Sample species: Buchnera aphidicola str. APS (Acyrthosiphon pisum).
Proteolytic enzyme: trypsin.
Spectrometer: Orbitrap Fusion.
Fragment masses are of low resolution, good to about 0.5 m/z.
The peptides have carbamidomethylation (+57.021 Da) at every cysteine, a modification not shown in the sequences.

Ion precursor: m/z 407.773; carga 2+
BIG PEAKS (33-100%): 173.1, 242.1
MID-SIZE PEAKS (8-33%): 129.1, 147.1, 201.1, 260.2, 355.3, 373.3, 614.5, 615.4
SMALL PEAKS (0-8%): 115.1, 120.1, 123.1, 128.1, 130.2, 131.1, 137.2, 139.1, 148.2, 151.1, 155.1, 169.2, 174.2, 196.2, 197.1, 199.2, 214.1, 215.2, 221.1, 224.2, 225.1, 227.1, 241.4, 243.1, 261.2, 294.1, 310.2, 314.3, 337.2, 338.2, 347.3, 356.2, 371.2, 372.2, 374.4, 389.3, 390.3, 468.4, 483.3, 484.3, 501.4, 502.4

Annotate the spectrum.
147.1,y1 +K
260.2,y2 +L
373.3,y3 +L
501.4,y4 +Q
614.5,y5 +I
201.1,b2 +SI
129.1,y1-H2O
242.1,y2-H2O
355.3,y3-H2O
483.3,y4-H2O
484.3,y4-NH3
173.1,a2
374.4,y3 isotope
502.4,y4 isotope
615.4,y5 isotope

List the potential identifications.
SIIQLLK [99%]

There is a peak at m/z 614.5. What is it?
Assignment for m/z 614.5: y5, i.e. the last 5 residues (IQLLK), charge 1+.

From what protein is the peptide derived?
Small ribosomal subunit protein uS8 (rpsH, P57577), residues 35 to 41.